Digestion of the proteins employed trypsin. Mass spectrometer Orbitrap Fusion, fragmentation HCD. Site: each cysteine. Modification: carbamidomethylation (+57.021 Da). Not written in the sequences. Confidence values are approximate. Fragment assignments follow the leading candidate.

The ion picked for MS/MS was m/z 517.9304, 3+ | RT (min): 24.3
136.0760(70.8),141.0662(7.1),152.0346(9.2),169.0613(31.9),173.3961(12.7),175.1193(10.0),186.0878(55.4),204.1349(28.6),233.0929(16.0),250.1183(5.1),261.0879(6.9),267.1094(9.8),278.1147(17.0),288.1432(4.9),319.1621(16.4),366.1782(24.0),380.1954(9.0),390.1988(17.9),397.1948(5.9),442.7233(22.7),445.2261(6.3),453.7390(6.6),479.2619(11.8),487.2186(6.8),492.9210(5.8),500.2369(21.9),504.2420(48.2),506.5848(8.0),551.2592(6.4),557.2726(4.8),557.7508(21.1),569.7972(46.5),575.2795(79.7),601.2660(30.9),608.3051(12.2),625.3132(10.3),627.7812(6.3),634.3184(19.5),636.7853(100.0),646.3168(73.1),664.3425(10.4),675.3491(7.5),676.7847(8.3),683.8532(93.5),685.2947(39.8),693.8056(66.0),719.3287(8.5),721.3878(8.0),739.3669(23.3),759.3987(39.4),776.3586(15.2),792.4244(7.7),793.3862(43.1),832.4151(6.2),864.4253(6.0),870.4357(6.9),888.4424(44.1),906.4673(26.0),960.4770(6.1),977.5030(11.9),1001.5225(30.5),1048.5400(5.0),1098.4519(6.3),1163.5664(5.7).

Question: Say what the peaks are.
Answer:
y2 204.1349
y3 319.1621
y4 390.1988
y5 504.2420
y6 575.2795
y6²⁺ 288.1432
y7 646.3168
y8 759.3987
y9 888.4424
y10 1001.5225
y11²⁺ 569.7972
y12²⁺ 634.3184
y13²⁺ 683.8532
b2 186.0878
b5 551.2592
b6 664.3425
b7 793.3862
b7²⁺ 397.1948
b8 906.4673
b8²⁺ 453.7390
b9 977.5030
b10 1048.5400
y5-NH3 487.2186
y6-H2O 557.2726
y9-H2O 870.4357
y12-H2O²⁺ 625.3132
y14-NH3²⁺ 739.3669
b2-NH3 169.0613
b7-NH3 776.3586
b8-NH3²⁺ 445.2261
b9-NH3 960.4770
b12-H2O²⁺ 608.3051
internal Q(+0.98)H 267.1094
internal VQ(+0.98)H 366.1782
internal Q(+0.98)HI 380.1954
internal VQ(+0.98)HI 479.2619

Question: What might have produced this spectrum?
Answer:
  GQVQ(+0.98)HIELAANADGK (secure, 99%)

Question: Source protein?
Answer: Carbon monoxide dehydrogenase large chain (cutL1, A0A0D8FW69), residues 300 to 314.

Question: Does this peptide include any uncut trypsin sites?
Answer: No missed sites.

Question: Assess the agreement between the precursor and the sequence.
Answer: We calculate m/z 517.9302, so the error is +0.3 ppm.